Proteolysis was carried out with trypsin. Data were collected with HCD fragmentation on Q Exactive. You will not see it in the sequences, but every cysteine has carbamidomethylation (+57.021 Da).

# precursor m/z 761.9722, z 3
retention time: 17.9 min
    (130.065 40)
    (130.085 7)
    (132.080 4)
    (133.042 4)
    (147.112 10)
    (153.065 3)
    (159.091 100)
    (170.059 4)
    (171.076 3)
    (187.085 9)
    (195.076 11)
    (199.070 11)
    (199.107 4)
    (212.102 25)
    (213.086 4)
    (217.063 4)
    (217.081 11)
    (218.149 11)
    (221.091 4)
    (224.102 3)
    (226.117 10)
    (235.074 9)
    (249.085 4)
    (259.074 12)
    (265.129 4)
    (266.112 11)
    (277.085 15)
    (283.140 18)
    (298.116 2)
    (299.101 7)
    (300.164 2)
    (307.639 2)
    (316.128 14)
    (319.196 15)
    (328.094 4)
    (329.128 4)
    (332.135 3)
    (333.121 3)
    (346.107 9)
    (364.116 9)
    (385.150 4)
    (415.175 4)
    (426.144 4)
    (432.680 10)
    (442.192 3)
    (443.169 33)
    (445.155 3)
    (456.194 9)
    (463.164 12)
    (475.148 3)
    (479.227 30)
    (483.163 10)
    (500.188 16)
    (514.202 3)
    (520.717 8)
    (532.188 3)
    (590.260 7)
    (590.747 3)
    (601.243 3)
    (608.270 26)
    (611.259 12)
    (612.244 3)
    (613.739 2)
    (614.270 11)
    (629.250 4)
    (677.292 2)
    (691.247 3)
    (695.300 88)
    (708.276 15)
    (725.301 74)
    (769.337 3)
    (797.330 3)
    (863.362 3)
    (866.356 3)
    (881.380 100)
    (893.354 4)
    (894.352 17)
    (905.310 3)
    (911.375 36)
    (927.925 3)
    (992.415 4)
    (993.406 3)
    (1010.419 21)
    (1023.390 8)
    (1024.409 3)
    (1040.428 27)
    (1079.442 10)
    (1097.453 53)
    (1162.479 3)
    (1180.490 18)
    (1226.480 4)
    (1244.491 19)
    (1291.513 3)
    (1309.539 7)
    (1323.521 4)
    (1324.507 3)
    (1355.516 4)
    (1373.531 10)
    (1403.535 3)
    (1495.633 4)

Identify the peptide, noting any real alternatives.
1) NPACGPQWEM[Oxidation]SEWSECTAK | 99%

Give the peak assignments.
159.091: W immonium | 881.380: y7 | 695.300: y6 | 725.301: b7 | 1097.453: y9 | 911.375: b8 | 443.169: b4 | 479.227: y4 | 1040.428: b9 | 608.270: y5 | 212.102: b2 | 1010.419: y8 | 1244.491: y10 | 283.140: b3 | 1180.490: y10-CH4SO | 894.352: b8-NH3 | 500.188: b5 | 708.276: b7-NH3 | 319.196: y3 | 277.085: int EM[Oxidation] | 316.128: int WE | 611.259: int PACGPQ | 463.164: int WEM[Oxidation] | 259.074: int EM[Oxidation]-H2O | 266.112: b3-NH3 | 199.070: int SE-H2O | 218.149: y2 | 217.081: int SE | 195.076: b2-NH3 | 483.163: b5-NH3 | 147.112: y1 | 432.680: y7-NH3++ | 1079.442: y9-H2O | 1373.531: y11 | 226.117: int PQ | 346.107: int EM[Oxidation]S-H2O | 364.116: int EM[Oxidation]S | 235.074: int M[Oxidation]S | 1023.390: b9-NH3 | 130.085: y1-NH3 | 590.260: y5-H2O | 1309.539: y11-CH4SO | 415.175: a4 | 426.144: b4-NH3 | 329.128: int PAC | 992.415: y8-H2O | 217.063: int M[Oxidation]S-H2O | 265.129: b3-H2O | 1226.480: y10-H2O | 133.042: C(cam) immonium | 1355.516: y11-H2O | 863.362: y7-H2O | 333.121: int CTA | 445.155: int WEM[Oxidation]-H2O | 1403.535: b12 | 613.739: y10-H2O++ | 677.292: y6-H2O | 298.116: int WE-H2O

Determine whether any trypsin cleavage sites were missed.
Count: 0.

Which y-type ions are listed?
y1, y2, y3, y4, y5, y6, y7, y8, y9, y10 and y11.